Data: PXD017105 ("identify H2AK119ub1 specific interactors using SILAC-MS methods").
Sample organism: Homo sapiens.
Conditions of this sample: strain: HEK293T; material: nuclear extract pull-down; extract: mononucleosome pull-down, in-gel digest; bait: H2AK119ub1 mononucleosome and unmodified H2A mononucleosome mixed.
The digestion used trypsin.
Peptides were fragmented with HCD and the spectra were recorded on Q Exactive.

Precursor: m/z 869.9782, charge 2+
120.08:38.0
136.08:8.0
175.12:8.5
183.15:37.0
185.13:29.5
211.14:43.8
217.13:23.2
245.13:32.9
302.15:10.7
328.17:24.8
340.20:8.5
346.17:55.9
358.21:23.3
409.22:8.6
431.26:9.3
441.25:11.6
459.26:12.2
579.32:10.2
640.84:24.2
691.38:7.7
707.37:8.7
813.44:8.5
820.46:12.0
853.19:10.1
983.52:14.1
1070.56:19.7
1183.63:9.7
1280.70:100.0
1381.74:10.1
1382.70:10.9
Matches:
1. LPFTPLSYIQGLSHR[Label:13C(6)15N(4)] (firm, 99%)
Theoretical neutral mass: 1737.9442 Da | Mass error: -1.3 ppm | Share of listed intensity explained: 94% | Bonds covered: 12 of 14 | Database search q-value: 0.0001 | From protein: Calcium load-activated calcium channel (TMCO1, Q9UM00) | Protein positions: 168-182 | Taxon: Homo sapiens
Fragment assignments:
| m/z | ion |
|---|---|
| 120.08 | imm(F) |
| 136.08 | imm(Y) |
| 183.15 | a2+ |
| 185.13 | y1+ |
| 211.14 | b2+ |
| 217.13 | int. PF-CO |
| 245.13 | int. PF |
| 328.17 | int. PFT-H2O |
| 340.20 | b3-H2O+ |
| 346.17 | int. PFT |
| 358.21 | b3+ |
| 409.22 | y3+ |
| 431.26 | a4+ |
| 441.25 | b4-H2O+ |
| 459.26 | b4+ |
| 579.32 | y5+ |
| 640.84 | y11++ |
| 691.38 | y12++ |
| 707.37 | y6+ |
| 813.44 | y14++ |
| 820.46 | y7+ |
| 983.52 | y8+ |
| 1070.56 | y9+ |
| 1183.63 | y10+ |
| 1280.70 | y11+ |
| 1381.74 | y12+ |